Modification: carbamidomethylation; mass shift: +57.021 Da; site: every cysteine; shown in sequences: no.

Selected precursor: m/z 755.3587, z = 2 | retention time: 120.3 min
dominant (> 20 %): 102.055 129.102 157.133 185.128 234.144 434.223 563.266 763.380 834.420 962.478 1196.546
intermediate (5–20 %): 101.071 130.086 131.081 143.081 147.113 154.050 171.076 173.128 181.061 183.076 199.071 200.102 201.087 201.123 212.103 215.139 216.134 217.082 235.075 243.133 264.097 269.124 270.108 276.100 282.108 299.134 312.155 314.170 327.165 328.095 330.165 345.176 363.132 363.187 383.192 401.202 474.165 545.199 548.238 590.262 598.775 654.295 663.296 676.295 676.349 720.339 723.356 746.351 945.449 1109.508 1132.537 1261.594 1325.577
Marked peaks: 147.11 is y(1) +K, 234.14 is y(2) +S, 363.19 is y(3) +E, 434.22 is y(4) +A, 563.27 is y(5) +E, 676.35 is y(6) +L, 763.38 is y(7) +S, 834.42 is y(8) +A, 962.48 is y(9) +Q, 1109.51 is y(10) +M(+15.99), 1196.55 is y(11) +S, 598.78 is y(11)++, 1325.58 is y(12) +E, 663.30 is y(12)++, 185.13 is b(2) +AL, 314.17 is b(3) +E, 401.20 is b(4) +S, 548.24 is b(5) +M(+15.99), 676.30 is b(6) +Q, 129.10 is y(1)-H2O, 130.09 is y(1)-NH3, 216.13 is y(2)-H2O, 345.18 is y(3)-H2O, 945.45 is y(9)-NH3, 590.26 is y(11)-NH3++, 1261.59 is y(12)-CH4SO, 654.30 is y(12)-H2O++, 383.19 is b(4)-H2O, 157.13 is a(2), 723.36 is precursor-CH4SO++, 746.35 is precursor-H2O++, 173.13 is internal SL-CO, 183.08 is internal EA-H2O, 199.07 is internal ES-H2O, 200.10 is internal QA, 201.09 is internal EA, 201.12 is internal SL, 215.14 is internal LE-CO, 217.08 is internal ES, 235.08 is internal SM(+15.99), 243.13 is internal LE, 276.10 is internal M(+15.99)Q, 312.16 is internal LES-H2O, 330.17 is internal LES, 363.13 is internal SM(+15.99)Q, 101.07 is immonium Q, 102.06 is immonium E
Candidate peptides:
  ALESM(+15.99)QASLEAESK (very high)
PTMs: oxidation on M5; Calculated mass: 1508.7028 Da; Matched intensity: 87%; Cleavages seen: 12 of 13; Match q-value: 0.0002; Precursor neutral mass: 1508.703 Da; Residues whose order the peaks leave open: A1-L2

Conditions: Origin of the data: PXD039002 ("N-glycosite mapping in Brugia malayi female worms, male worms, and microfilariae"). Derived from Brugia malayi. Sample details: material: whole worms; time: adult male; treatment: PNGase F deglycosylation in 18O water; extract: total tryptic peptides (no enrichment). The peptides come from proteins digested with trypsin. Instrument used: Q Exactive.